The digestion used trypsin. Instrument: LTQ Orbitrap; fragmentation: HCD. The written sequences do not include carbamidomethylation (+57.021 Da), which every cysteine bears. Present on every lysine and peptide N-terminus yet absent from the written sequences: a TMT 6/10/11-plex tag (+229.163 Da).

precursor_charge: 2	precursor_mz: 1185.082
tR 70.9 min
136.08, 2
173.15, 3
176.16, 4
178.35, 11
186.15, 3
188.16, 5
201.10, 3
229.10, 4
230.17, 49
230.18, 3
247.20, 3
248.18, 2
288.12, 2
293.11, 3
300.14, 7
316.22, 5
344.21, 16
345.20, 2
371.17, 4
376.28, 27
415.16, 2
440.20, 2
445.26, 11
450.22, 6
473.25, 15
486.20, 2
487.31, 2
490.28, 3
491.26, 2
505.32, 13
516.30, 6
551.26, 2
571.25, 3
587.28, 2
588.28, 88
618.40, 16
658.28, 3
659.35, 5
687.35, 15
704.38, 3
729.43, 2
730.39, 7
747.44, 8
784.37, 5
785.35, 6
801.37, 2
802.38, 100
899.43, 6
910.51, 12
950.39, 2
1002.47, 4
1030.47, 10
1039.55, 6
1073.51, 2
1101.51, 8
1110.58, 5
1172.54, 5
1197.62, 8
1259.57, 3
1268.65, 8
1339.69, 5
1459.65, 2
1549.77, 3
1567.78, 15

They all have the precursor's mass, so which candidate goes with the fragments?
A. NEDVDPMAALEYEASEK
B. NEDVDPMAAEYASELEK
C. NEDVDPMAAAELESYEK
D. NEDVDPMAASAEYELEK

D
Matching b and y ions: 15 for A, 17 for B, 15 for C and 22 for D.

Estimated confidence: secure
Explained peaks:
mz,ion
136.08,immonium Y
201.10,PM-CO internal
229.10,PM internal
230.17,intact tag
288.12,SAE internal
293.11,EY internal
300.14,PMA internal
316.22,a1
344.21,b1
371.17,PMAA internal
376.28,y1
415.16,DPMA internal
445.26,a2
473.25,b2
487.31,y2-H2O
505.32,y2
571.25,b3-NH3
588.28,b3
618.40,y3
659.35,a4
687.35,b4
729.43,y4-H2O
747.44,y4
784.37,b5-H2O
785.35,b5-NH3
802.38,b5
899.43,b6
910.51,y5
1002.47,a7
1030.47,b7
1039.55,y6
1073.51,a8
1101.51,b8
1110.58,y7
1172.54,b9
1197.62,y8
1259.57,b10
1268.65,y9
1339.69,y10
1459.65,b12
1549.77,y12-H2O
1567.78,y12